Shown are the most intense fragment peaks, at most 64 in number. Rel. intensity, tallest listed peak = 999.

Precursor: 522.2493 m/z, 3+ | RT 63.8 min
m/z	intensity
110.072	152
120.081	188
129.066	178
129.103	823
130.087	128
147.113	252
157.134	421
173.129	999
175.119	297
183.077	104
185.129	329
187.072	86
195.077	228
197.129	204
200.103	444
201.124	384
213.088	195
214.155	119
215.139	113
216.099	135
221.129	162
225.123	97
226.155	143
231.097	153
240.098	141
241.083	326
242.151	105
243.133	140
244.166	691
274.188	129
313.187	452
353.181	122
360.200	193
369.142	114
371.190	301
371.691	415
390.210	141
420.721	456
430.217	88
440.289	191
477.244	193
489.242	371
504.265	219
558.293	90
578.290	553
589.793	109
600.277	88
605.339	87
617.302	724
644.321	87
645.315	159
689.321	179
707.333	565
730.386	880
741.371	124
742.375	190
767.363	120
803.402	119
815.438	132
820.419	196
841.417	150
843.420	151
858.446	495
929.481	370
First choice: EEQGNSDLDHPVPK (probable, 90%)
PTMs: none
Monoisotopic mass: 1563.7165 Da
Matched intensity: 21%
Backbone bonds with an ion: 5 of 13
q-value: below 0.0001
Species: Mus musculus
Ions assigned: 110.07 (immonium H), 129.10 (y1-H2O), 130.09 (y1-NH3), 147.11 (y1), 226.16 (y2-H2O), 231.10 (a2), 241.08 (b2-H2O), 244.17 (y2), 369.14 (b3-H2O), 440.29 (y4), 504.27 (y9 2+), 589.79 (y11 2+), 645.32 (y12-NH3 2+)

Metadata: The sample under study is from Mus musculus. Protease: trypsin. Fragment spectra were generated by HCD and measured on Q Exactive Plus.